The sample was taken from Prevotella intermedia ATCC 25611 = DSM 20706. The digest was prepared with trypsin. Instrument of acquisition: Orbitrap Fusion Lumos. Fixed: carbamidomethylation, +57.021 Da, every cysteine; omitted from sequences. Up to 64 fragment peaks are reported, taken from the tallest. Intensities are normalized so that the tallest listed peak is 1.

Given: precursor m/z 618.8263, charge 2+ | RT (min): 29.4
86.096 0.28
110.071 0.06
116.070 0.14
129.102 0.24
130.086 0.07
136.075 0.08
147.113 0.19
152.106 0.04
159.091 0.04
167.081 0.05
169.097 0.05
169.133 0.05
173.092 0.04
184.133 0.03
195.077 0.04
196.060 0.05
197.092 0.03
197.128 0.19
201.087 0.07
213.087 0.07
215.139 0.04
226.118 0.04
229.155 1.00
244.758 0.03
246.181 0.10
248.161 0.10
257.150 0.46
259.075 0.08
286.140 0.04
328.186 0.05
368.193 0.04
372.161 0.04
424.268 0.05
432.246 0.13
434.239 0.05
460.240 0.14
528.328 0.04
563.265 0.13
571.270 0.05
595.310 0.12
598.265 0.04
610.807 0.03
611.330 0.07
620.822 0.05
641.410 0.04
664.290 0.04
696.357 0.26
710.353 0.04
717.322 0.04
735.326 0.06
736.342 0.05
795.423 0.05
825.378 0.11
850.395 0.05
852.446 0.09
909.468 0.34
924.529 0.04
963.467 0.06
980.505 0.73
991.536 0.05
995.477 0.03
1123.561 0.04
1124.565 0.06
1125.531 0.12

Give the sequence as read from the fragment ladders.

For the precursor at m/z 618.8263 in charge state 2+, the neutral mass is 1235.638 Da.

y fragments, read from the C-terminus, starting with one water and one proton (19.018):
y1 147.113: +128.095 = K
y2 246.181: +99.068 = V
y 432.246: +186.065 = possibly W, or A + D, or E + G (order not shown)
y 595.310: +163.064 = Y
y 696.357: +101.047 = T
y 795.423: +99.066 = V
y 852.446: +57.023 = G
y 909.468: +57.022 = G
y 980.505: +71.037 = A
y 1123.561: +143.056 = E(+14.02)
End of the y ladder to MH+: 113.08 = L/I

From a start of one proton (1.007), the b ions read from the N-terminal end:
b2 257.150: +256.143 = possibly K + Q (order not shown)
b3 328.186: +71.036 = A

These steps get as far as LE[+14.0157]AGGVTY{186.065}VK, leaving the gaps open. I and L are not distinguished.

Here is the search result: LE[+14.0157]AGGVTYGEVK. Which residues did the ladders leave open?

- GE: calculated 186.064, observed 186.065
Total: 1235.640 Da calculated, 1235.638 Da from the precursor.

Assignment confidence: 90%
Annotated peaks:
imm L/I: 86.10
y1-H2O: 129.10
y1-NH3: 130.09
imm Y: 136.08
y1: 147.11
a2: 229.16
y2: 246.18
b2: 257.15
internal GEV: 286.14
b3: 328.19
y4: 432.25
y5: 595.31
y6: 696.36
y7: 795.42
y8: 852.45
y9: 909.47
y10: 980.51
y11: 1123.56